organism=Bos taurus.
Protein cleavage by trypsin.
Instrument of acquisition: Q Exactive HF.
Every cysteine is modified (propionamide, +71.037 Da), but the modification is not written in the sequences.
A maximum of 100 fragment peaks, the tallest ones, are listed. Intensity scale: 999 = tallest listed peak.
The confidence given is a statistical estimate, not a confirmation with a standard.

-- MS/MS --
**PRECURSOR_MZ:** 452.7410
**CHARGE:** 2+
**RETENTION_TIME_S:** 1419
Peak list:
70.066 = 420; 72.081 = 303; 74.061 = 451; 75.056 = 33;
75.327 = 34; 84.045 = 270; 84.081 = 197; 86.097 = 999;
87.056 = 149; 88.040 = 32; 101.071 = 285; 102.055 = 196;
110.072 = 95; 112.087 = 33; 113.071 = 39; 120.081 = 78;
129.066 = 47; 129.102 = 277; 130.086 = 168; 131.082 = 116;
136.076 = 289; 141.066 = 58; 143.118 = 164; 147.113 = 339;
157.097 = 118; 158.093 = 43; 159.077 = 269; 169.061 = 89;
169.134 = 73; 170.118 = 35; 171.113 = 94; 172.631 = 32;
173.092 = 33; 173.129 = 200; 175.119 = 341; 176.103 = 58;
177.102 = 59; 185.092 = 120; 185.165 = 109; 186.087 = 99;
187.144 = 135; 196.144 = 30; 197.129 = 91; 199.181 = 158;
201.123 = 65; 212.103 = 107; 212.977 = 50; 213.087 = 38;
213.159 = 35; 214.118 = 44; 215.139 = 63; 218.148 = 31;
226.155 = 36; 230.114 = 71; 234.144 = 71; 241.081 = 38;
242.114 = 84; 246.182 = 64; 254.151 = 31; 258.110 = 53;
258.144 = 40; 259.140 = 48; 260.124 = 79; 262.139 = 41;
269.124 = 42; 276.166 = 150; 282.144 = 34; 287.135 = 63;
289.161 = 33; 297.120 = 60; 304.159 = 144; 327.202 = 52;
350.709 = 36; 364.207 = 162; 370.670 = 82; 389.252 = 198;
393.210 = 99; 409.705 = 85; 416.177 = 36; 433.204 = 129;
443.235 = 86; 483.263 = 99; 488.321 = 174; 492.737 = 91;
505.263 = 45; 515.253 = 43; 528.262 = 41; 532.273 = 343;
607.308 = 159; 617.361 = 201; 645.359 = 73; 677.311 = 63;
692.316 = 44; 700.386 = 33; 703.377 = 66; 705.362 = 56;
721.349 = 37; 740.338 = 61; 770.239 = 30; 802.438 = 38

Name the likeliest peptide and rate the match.
  TGTIVEER	secure, 99%

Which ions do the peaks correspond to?
immonium V at 72.081, a1 at 74.061, immonium E-H2O at 84.045, immonium L/I at 86.097, immonium E at 102.055, immonium R-NH3 at 112.087, a2 at 131.082, b2-H2O at 141.066, y1-NH3 at 158.093, b2 at 159.077, y1 at 175.119, b3-H2O at 242.114, b3 at 260.124, y2-NH3 at 287.135, y2 at 304.159, y7-H2O++ at 393.210, y3-NH3 at 416.177, y3 at 433.204, y4 at 532.273, y5 at 645.359

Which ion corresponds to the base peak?
m/z 86.097 is due to immonium L/I, that is, the immonium ion of leucine or isoleucine.

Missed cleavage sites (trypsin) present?
None.

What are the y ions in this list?
y1, y2, y3, y4 and y5.